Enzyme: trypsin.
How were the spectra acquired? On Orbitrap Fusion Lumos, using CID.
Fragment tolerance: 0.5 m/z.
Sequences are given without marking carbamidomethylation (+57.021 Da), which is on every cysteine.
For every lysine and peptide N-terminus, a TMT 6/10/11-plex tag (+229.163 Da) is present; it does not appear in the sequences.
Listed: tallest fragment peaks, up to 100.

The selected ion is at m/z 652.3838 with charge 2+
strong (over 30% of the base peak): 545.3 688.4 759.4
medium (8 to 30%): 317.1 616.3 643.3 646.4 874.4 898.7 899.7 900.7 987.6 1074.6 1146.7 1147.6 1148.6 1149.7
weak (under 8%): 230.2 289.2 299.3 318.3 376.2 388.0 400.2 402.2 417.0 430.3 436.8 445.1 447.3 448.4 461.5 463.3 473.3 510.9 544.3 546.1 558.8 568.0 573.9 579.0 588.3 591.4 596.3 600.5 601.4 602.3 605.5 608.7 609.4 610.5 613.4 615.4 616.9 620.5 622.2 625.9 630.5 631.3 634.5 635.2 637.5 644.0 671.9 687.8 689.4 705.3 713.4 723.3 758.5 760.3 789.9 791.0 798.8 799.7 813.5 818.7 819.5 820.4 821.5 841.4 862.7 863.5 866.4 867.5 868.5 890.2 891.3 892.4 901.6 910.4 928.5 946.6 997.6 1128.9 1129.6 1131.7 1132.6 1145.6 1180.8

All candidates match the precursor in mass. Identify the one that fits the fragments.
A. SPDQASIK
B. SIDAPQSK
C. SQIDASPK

(B)
The number of matched b and y ions is 6 for A, 14 for B and 9 for C.

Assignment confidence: 99%
Fragment annotation: b1 (317.1), y1 (376.2), a2 (402.2), b2 (430.3), y2 (463.3), b3 (545.3), a4 (588.3), y3 (591.4), b4 (616.3), prec-H2O(2+) (643.3), y4 (688.4), y4 M+1 (689.4), y5 (759.4), y5 M+1 (760.3), b6 (841.4), y6 (874.4), b7 (928.5), y7 (987.6)